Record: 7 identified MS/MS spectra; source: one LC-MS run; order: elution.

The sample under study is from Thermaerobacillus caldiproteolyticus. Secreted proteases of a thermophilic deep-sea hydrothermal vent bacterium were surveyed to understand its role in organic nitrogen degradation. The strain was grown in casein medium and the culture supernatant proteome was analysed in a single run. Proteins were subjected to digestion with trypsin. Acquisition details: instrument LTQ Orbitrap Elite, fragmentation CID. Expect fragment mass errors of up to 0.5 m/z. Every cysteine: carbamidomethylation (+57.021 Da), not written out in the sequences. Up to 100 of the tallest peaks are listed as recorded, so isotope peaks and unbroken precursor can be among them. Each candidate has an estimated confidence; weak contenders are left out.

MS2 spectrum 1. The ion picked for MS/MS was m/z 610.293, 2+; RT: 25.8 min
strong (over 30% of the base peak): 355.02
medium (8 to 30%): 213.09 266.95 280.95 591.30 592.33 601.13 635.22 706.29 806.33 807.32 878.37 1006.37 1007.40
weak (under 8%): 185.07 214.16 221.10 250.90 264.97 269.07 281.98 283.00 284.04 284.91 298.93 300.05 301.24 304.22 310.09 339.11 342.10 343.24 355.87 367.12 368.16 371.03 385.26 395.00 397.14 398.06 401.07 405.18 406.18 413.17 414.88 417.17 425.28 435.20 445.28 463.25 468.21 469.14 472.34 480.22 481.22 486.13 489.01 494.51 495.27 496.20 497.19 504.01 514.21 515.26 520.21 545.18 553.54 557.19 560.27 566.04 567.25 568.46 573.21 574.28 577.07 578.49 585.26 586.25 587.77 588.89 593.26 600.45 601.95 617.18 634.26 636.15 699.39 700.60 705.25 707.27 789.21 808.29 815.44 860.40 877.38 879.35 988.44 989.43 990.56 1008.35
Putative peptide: IVEATAN[Deamidated]DTER 98%
Monoisotopic mass: 1218.5728 Da; From protein: Aminopeptidase (HNR31_000594, A0A7V9Z4D5); Residues the ladder does not order: I1-V2, T9-R11
Assigned peaks: precursor-H2O²⁺ = 601.13; y(9) = 1007.40; y(6) = 706.29; y(5) = 635.22; y(7) = 807.32; y(8) = 878.37; b(2) = 213.09; b(6) = 585.26; b(6)-H2O = 567.25; y(9) iso1 = 1008.35; b(5)-H2O = 496.20; b(5) = 514.21; y(9)-H2O = 989.43; a(2) = 185.07; b(3) = 342.10; b(4) = 413.17; y(3) = 405.18; y(6) iso1 = 707.27; y(4) = 520.21; y(7) iso1 = 808.29; y(8) iso1 = 879.35; y(5) iso1 = 636.15; y(9)-H2O iso1 = 990.56; b(6) iso1 = 586.25; b(5) iso1 = 515.26; b(5)-H2O iso1 = 497.19; y(3) iso1 = 406.18

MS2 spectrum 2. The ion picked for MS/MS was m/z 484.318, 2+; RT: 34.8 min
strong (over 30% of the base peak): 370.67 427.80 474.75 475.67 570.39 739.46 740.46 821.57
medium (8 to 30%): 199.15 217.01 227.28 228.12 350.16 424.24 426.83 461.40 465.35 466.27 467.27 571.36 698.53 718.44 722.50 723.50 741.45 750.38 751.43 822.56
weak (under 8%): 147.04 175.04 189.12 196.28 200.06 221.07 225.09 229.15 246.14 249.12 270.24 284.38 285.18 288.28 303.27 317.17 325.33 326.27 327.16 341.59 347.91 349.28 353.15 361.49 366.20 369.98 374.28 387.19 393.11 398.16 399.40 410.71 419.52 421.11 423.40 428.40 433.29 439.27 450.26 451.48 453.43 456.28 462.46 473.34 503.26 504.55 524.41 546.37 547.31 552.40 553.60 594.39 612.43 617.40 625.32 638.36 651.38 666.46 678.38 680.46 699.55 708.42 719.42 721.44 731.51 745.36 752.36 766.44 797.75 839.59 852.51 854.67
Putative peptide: LGVKPVGAVK 99%
Monoisotopic mass: 966.6226 Da; From protein: Iron complex transport system substrate-binding protein (HNR31_001983, A0A7V9Z6Y2); Residues the ladder does not order: G2-V3
Assigned peaks: y(6) = 570.39; b(9) = 821.57; y(9)²⁺ = 427.80; b(8) = 722.50; y(6) iso1 = 571.36; y(7) = 698.53; b(9) iso1 = 822.56; y(7)²⁺ = 350.16; b(8) iso1 = 723.50; y(7) iso1 = 699.55; y(2) = 246.14; b(6) = 594.39; b(7) = 651.38; y(4) = 374.28; y(5) = 473.34; y(1) = 147.04; y(9) = 854.67; b(3) = 270.24; y(3) = 317.17

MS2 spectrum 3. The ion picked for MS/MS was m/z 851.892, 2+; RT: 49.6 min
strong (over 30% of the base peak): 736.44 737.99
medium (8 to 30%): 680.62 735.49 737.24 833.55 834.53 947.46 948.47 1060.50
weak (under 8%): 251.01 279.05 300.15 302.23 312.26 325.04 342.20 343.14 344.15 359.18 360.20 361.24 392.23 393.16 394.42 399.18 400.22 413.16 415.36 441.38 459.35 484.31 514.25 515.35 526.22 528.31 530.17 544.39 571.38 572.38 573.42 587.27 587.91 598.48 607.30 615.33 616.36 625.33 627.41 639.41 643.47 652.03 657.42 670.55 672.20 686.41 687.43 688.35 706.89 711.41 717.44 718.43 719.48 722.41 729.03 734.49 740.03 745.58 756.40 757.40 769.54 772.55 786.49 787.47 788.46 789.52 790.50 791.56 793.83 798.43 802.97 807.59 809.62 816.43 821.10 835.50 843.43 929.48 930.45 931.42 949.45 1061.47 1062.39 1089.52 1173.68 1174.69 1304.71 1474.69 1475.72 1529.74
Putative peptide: VEN[Deamidated]GELICTATDSHR 95%
Monoisotopic mass: 1701.7628 Da; From protein: Beta sliding clamp (HNR31_001099, A0A7W0BZP6); Residues the ladder does not order: V1-E2, G4-E5, A10-D12, S13-R15
Assigned peaks: y(13)²⁺ = 737.99; y(8) = 947.46; y(12)²⁺ = 680.62; y(8) iso1 = 948.47; y(9) = 1060.50; y(7) = 787.47; y(13)-H2O²⁺ = 729.03; y(9) iso1 = 1061.47; y(6) = 686.41; y(10) = 1173.68; y(7) iso1 = 788.46; y(3) = 399.18; b(7) = 756.40; y(10) iso1 = 1174.69; b(3) = 344.15; b(7) iso1 = 757.40; y(6) iso1 = 687.43; y(3) iso1 = 400.22

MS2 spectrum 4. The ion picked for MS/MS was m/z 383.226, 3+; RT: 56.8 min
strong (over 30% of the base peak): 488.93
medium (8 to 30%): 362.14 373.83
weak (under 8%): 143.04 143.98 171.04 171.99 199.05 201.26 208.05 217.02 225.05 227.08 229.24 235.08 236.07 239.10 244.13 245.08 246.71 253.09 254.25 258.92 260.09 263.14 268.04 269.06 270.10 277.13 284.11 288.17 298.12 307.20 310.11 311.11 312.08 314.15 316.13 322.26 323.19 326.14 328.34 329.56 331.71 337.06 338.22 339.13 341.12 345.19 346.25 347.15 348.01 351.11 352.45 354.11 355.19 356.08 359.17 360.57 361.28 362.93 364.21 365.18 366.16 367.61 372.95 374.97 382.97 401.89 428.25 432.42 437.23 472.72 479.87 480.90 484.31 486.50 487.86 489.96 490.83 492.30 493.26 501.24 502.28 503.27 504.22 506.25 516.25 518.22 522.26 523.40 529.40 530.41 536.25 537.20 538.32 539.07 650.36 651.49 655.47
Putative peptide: AVLNKEFGLR with an M+1 precursor 99%
Monoisotopic mass: 1145.6557 Da; From protein: Phosphate butyryltransferase (HNR31_000141, A0A7V9Z3J5); Residues the ladder does not order: N4-F7, G8-R10
Assigned peaks: y(8)²⁺ = 488.93; a(2) = 143.04; b(2) = 171.04; y(7)²⁺ = 432.42; y(3) = 345.19; y(9)²⁺ = 538.32

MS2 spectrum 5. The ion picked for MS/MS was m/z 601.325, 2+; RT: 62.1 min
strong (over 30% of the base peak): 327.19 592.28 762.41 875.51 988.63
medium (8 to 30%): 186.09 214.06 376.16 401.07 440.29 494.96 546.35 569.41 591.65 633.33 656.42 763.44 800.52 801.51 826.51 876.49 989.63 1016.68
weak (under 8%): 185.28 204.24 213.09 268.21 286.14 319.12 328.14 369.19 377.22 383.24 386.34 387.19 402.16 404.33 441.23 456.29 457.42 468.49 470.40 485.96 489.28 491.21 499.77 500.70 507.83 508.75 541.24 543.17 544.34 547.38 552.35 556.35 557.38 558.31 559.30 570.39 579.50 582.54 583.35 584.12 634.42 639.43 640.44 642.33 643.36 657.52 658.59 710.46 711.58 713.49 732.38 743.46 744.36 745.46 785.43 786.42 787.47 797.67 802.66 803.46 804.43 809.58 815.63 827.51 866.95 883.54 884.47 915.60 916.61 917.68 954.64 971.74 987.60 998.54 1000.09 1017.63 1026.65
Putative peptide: NVLIESGIGN[Deamidated]GK 99%
Monoisotopic mass: 1200.6350 Da; From protein: Glyoxylase-like metal-dependent hydrolase (Beta-lactamase superfamily II) (HNR31_000605, A0A7V9Z4K3); Residues the ladder does not order: N1-V2, G11-K12
Assigned peaks: precursor-H2O²⁺ = 592.28; y(10) = 988.63; y(9) = 875.51; y(8) = 762.41; b(3) = 327.19; y(10) iso1 = 989.63; y(6) = 546.35; y(7) = 633.33; b(2) = 214.06; b(4) = 440.29; y(4) = 376.16; y(9) iso1 = 876.49; y(8) iso1 = 763.44; b(8) = 826.51; y(10)²⁺ = 494.96; b(5) = 569.41; a(2) or y(2)-H2O = 186.09; b(6) = 656.42; y(3) = 319.12; b(9) = 883.54; y(8)-H2O = 744.36; y(5) = 489.28; y(7) iso1 = 634.42; b(8) iso1 = 827.51; b(6) iso1 = 657.52; b(4) iso1 = 441.23; y(6) iso1 = 547.38; b(10) = 998.54; b(5) iso1 = 570.39; y(2) = 204.24; b(8)-NH3 = 809.58; b(6)-NH3 = 639.43; b(7) = 713.49; b(5)-NH3 = 552.35; y(4) iso1 = 377.22; b(9) iso1 = 884.47

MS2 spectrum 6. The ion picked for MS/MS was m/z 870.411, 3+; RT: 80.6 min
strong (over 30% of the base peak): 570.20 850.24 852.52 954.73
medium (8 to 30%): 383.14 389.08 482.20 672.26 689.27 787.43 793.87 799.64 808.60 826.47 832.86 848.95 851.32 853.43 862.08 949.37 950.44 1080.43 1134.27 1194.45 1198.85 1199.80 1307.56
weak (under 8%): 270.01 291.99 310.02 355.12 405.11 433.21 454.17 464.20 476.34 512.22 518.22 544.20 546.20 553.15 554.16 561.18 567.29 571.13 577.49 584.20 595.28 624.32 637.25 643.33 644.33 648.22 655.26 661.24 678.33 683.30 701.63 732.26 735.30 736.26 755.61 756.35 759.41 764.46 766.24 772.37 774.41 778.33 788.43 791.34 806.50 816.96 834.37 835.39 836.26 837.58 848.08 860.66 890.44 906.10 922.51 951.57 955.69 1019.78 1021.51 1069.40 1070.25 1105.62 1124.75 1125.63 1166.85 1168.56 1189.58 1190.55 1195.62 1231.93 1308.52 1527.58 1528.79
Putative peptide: IVEETEPHM[Oxidation]GGEDFAYYLQHVK with an M+1 precursor 85%
Monoisotopic mass: 2607.1952 Da; From protein: Amidohydrolase (HNR31_001580, A0A7W0C050); Residues the ladder does not order: I1-V2, T5-E6, M9-G10, G11-D13, A15-Y16, L18-Q19, H20-K22
Assigned peaks: b(10)²⁺ = 570.20; y(16)²⁺ = 954.73; y(20)²⁺ = 1198.85; y(21)-H2O³⁺ = 826.47; y(6) = 787.43; y(20)³⁺ = 799.64; y(3) = 383.14; y(19)²⁺ = 1134.27; b(12)-H2O = 1307.56; y(12)²⁺ = 735.30; y(15)²⁺ = 906.10; b(12)-H2O iso1 = 1308.52; y(9) = 1168.56; y(14)²⁺ = 837.58; y(5) = 624.32; y(18)²⁺ = 1069.40; y(6) iso1 = 788.43; b(6)-H2O = 683.30; y(8) = 1021.51

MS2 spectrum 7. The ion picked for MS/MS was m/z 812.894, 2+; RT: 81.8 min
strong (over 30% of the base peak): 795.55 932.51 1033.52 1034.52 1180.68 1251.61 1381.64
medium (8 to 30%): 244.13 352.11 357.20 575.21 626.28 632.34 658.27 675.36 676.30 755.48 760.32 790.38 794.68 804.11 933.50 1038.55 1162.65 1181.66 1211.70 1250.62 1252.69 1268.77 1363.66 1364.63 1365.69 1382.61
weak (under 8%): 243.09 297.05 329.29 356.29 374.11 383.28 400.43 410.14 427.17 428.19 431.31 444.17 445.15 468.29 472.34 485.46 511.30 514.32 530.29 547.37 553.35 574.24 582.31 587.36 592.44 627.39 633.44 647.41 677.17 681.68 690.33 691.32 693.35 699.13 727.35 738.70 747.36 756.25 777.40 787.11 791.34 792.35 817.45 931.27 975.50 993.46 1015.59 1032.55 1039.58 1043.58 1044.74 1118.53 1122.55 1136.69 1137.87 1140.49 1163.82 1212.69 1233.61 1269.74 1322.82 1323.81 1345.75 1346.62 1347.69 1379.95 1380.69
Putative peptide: MNGAAFTN[Deamidated]GQFQIPK 99%
Monoisotopic mass: 1623.7715 Da; From protein: G-D-glutamyl-meso-diaminopimelate peptidase (HNR31_000222, A0A7V9Z3T7); Residues the ladder does not order: G3-A4, P14-K15
Assigned peaks: y(9) = 1033.52; y(8) = 932.51; y(10) = 1180.68; b(13) = 1381.64; y(11) = 1251.61; y(9) iso1 = 1034.52; b(13)-NH3 = 1364.63; y(8) iso1 = 933.50; y(10) iso1 = 1181.66; b(13) iso1 = 1382.61; b(6)-NH3 = 575.21; b(13)-H2O = 1363.66; y(11)²⁺ = 626.28; y(3) = 357.20; precursor-H2O²⁺ = 804.11; y(2) = 244.13; y(11) iso1 = 1252.69; y(5) = 632.34; b(7)-H2O = 675.36; y(6) = 760.32; b(8)-H2O = 790.38; y(10)-H2O = 1162.65; b(13)-NH3 iso1 = 1365.69; b(6)-H2O = 574.24; y(11)-H2O = 1233.61; b(5)-NH3 = 428.19; b(7) = 693.35; y(7) = 817.45; y(5) iso1 = 633.44; y(9)-H2O = 1015.59; y(14)²⁺ = 747.36; y(13)²⁺ = 690.33; b(11) = 1140.49; b(4) = 374.11; b(10) = 993.46; b(5)-H2O = 427.17; y(4)-NH3 = 468.29; y(10)-H2O iso1 = 1163.82; b(11)-H2O = 1122.55